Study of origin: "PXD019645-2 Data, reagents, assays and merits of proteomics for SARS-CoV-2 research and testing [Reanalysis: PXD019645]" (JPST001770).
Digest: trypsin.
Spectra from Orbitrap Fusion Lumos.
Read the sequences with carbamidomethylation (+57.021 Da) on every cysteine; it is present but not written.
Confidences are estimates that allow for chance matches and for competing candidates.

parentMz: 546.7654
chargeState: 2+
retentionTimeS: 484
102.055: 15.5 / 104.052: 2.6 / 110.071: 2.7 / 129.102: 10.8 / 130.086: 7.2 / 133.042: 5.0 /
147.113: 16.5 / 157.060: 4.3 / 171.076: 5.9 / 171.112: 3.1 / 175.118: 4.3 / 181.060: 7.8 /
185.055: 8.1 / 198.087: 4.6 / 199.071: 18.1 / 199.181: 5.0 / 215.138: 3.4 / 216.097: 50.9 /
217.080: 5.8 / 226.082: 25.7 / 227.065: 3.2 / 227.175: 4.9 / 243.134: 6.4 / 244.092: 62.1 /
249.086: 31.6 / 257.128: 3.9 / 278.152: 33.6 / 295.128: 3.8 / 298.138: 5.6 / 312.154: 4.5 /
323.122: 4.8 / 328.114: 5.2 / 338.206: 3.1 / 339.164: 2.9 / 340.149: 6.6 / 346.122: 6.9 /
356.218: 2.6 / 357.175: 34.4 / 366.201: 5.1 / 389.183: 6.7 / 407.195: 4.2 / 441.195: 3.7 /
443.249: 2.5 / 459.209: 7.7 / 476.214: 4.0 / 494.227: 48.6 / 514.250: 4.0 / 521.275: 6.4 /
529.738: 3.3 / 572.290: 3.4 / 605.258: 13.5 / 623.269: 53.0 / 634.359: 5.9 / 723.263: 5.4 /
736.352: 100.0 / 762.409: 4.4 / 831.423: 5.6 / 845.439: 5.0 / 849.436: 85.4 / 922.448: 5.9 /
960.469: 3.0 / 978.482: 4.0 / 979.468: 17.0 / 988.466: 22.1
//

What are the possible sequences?
  NELLESEMK 0.99

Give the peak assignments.
y1 = 147.11, y2 = 278.15, y3 = 407.20, y4 = 494.23, y5 = 623.27, y6 = 736.35, y7 = 849.44, y8 = 978.48, b2 = 244.09, b3 = 357.18, y1-H2O = 129.10, y1-NH3 = 130.09, y3-H2O = 389.18, y4-H2O = 476.21, y5-H2O = 605.26, y7-H2O = 831.42, y8-H2O = 960.47, b2-H2O = 226.08, b2-NH3 = 227.07, b3-H2O = 339.16, b3-NH3 = 340.15, a2 = 216.10, internal-ES-H2O = 199.07, internal-LL-CO = 199.18, internal-EL-CO = 215.14, internal-ES = 217.08, internal-LL = 227.18, internal-EL = 243.13, internal-ESE-H2O = 328.11, internal-ELL-H2O = 338.21, internal-ESE = 346.12, internal-ELL = 356.22, internal-LLES = 443.25, internal-LESE = 459.21, Imm-E = 102.06, Imm-M = 104.05

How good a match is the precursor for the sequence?
We calculate m/z 546.7657, so the error is -0.6 ppm.

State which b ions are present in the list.
b2 and b3.